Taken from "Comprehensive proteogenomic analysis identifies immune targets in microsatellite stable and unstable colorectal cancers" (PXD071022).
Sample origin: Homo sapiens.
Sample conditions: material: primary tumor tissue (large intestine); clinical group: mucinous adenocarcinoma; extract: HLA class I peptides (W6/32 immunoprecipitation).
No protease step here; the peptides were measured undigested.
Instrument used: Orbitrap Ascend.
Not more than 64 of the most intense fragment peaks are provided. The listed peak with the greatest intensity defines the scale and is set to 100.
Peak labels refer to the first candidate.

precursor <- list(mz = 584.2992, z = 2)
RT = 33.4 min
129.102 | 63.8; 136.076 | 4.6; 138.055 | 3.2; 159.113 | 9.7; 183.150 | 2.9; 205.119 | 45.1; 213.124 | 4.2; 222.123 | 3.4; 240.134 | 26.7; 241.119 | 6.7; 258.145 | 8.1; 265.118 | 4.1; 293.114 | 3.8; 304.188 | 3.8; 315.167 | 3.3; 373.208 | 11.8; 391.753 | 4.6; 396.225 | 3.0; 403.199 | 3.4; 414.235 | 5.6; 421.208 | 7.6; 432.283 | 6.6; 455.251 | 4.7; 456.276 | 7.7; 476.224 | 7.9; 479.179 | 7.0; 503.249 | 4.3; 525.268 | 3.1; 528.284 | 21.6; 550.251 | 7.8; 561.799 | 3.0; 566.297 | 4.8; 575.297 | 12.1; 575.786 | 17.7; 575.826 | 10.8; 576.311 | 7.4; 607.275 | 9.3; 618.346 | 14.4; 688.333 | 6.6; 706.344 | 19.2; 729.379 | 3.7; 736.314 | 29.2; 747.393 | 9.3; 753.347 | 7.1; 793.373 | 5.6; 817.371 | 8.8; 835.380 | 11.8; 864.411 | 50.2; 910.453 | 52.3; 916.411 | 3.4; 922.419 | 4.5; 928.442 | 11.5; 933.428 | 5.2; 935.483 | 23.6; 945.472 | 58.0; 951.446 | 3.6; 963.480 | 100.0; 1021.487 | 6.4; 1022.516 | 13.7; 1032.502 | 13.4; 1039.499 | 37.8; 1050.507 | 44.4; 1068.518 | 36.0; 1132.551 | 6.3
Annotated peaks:
963.480  b8
945.472  b8-H2O
910.453  y8
864.411  b7
205.119  y2
1050.507  b9
1039.499  y9
736.314  b6
240.134  b2-H2O
935.483  a8
575.786  precursor-NH3^2
618.346  y6
1022.516  a9
1032.502  b9-H2O
575.297  precursor-H2O^2
607.275  b5
747.393  y7
258.145  b2
550.251  b4
421.208  b3
479.179  internal EYEG
241.119  b2-NH3
432.283  y4
1021.487  y9-H2O
414.235  internal GEKV
136.076  immonium Y
265.118  internal EY-CO
293.114  internal EY
304.188  y3
729.379  y7-H2O
403.199  b3-H2O
315.167  internal GEK
ID: KEYEGEKVSV
Estimated confidence: secure, 99%
Modifications: none; Bond coverage: 9 of 9; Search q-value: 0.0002; Species: Homo sapiens; Order not fixed by the main ion series: none